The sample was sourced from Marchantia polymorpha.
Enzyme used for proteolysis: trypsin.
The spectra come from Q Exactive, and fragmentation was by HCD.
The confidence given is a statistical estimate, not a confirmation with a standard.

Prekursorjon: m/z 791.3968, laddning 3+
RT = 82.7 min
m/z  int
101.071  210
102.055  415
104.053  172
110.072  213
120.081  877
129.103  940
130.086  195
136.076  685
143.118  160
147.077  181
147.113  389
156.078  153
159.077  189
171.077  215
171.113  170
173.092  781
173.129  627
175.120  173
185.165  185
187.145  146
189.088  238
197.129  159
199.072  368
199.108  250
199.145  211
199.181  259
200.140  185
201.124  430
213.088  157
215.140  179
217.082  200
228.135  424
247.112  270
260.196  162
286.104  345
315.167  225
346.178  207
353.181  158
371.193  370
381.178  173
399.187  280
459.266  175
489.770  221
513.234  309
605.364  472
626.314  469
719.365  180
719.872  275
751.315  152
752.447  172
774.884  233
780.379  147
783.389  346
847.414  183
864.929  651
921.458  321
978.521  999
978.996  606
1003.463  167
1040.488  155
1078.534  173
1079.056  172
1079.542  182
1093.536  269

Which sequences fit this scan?
ESSLNLYQSEKDPEFPTFLK, 99%

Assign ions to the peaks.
[(147.113, "y1"), (260.196, "y2"), (605.364, "y5"), (752.447, "y6"), (978.521, "y8"), (489.770, "y8++"), (1093.536, "y9"), (719.365, "y12++"), (783.389, "y13++"), (864.929, "y14++"), (921.458, "y15++"), (1078.534, "y18++"), (217.082, "b2"), (129.103, "y1-H2O"), (130.086, "y1-NH3"), (774.884, "y13-NH3++"), (199.072, "b2-H2O"), (286.104, "b3-H2O"), (399.187, "b4-H2O"), (513.234, "b5-H2O"), (626.314, "b6-H2O"), (102.055, "a1"), (189.088, "a2"), (171.113, "int(PT-CO)"), (173.129, "int(SL-CO)"), (199.108, "int(PT)"), (200.140, "int(LN-CO)"), (201.124, "int(SL)"), (213.088, "int(DP)"), (228.135, "int(LN)"), (315.167, "int(SLN)"), (346.178, "int(FPT)"), (101.071, "immonium Q"), (120.081, "immonium F"), (136.076, "immonium Y"), (719.872, "y12++ iso1")]